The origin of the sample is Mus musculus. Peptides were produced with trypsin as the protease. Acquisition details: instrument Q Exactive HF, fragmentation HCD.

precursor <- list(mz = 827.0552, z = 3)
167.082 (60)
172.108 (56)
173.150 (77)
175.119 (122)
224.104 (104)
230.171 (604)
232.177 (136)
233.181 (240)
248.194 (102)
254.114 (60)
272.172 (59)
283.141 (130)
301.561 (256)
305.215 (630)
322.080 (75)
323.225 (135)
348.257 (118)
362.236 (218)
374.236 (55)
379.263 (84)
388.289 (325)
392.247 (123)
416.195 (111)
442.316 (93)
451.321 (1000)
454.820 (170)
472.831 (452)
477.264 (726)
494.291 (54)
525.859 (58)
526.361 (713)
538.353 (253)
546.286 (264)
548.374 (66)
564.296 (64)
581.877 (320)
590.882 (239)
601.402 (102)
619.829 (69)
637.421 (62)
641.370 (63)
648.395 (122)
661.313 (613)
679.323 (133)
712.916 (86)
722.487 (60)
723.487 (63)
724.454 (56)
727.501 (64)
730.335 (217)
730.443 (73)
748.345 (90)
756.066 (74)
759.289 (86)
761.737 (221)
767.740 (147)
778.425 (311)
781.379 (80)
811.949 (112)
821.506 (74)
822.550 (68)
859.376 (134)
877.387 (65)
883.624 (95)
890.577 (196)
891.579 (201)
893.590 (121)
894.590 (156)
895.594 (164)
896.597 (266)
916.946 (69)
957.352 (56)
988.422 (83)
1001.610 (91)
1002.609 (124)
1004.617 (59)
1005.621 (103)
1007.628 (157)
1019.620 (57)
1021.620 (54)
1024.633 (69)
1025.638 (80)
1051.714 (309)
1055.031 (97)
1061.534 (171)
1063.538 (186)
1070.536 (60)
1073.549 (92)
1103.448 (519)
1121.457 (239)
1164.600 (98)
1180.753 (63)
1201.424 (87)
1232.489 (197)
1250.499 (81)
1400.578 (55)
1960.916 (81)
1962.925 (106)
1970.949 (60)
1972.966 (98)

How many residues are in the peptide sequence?
13 amino acid residues.

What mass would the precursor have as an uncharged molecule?
2478.144 Da = 3 × (m/z − 1.00728).

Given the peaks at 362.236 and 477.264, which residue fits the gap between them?
They sit 115.028 apart, and that matches aspartate (D) (residue mass 115.027).

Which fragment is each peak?
451.321: y1 +K[TMTpro]
883.624: y2 +K[TMTpro]
442.316: y2 2+
1051.714: y4 +PA
526.361: y4 2+
1180.753: y5 +E
590.882: y5 2+
648.395: y6 2+ +D
712.916: y7 2+ +E
362.236: b1 +[TMTpro]-G
477.264: b2 +D
759.289: b4 +S[Phospho]D
581.877: y5-H2O 2+
811.949: y9-H3PO4 2+
546.286: b3-H3PO4
661.313: b4-H3PO4
957.352: b6-H3PO4
1201.424: b8-H3PO4
601.402: internal PAK[TMTpro]
730.443: internal EPAK[TMTpro]
305.215: whole tag

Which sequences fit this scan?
{"[TMTpro]-GDS[Phospho]DS[Phospho]EEDEPAK[TMTpro]K[TMTpro]": "firm, 99%"}

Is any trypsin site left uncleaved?
The chain stayed uncut after K12, which makes 1.

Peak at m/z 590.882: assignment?
The peak at m/z 590.882 is y5 2+: the last 5 residues (EPAKK), charge 2+.

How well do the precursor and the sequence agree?
The m/z calculates to 827.0535, so the error is +2.1 ppm.

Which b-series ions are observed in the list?
b1, b2 and b4.